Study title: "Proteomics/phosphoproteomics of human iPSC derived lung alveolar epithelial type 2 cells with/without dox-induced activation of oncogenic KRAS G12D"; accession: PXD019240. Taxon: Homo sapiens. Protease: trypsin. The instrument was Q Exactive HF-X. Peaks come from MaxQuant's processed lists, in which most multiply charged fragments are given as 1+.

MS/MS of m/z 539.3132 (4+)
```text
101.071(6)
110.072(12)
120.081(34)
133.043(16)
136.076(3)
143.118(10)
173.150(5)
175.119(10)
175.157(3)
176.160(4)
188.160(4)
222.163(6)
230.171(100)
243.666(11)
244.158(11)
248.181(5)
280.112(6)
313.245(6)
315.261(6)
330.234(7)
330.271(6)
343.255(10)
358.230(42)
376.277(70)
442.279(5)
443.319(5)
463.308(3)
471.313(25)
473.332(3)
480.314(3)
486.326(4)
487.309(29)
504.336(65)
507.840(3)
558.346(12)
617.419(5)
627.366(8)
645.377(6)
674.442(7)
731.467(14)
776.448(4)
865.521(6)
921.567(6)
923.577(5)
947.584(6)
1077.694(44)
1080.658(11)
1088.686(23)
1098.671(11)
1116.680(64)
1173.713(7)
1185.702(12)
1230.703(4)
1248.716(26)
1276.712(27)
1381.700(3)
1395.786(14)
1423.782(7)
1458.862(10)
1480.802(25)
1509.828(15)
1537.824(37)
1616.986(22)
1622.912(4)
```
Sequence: [+229.1629]-QISSNK[+229.1629]C[+57.0215]FGGLQK[+229.1629] - 99%
PTMs: a TMT 6/10/11-plex tag on the N-terminus, a TMT 6/10/11-plex tag on K6, carbamidomethylation on C7 and a TMT 6/10/11-plex tag on K13; Precursor error: +0.1 ppm; Explained intensity: 73%; Backbone bonds with an ion: 11 of 12; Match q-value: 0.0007; From protein: S-formylglutathione hydrolase (ESD, P10768); Residues: 5-17; Protein's organism: Homo sapiens; Observed mass: 2153.224 Da; Order not fixed by the main ion series: N5-K6
Explained peaks: 101.071 [imm(Q)]; 120.081 [imm(F)]; 133.043 [imm(C(cam))]; 230.171 [cleaved tag]; 244.158 [y2-NH3++]; 330.234 [a1]; 358.230 [b1]; 376.277 [y1]; 443.319 [a2]; 471.313 [b2]; 486.326 [y2-H2O]; 487.309 [y2-NH3]; 504.336 [y2]; 558.346 [b3]; 617.419 [y3]; 627.366 [b4-H2O]; 645.377 [b4]; 674.442 [y4]; 731.467 [y5]; 1088.686 [a6]; 1098.671 [b6-H2O]; 1116.680 [b6]; 1248.716 [a7]; 1276.712 [b7]; 1395.786 [a8]; 1423.782 [b8]; 1480.802 [b9]; 1509.828 [a10]; 1537.824 [b10]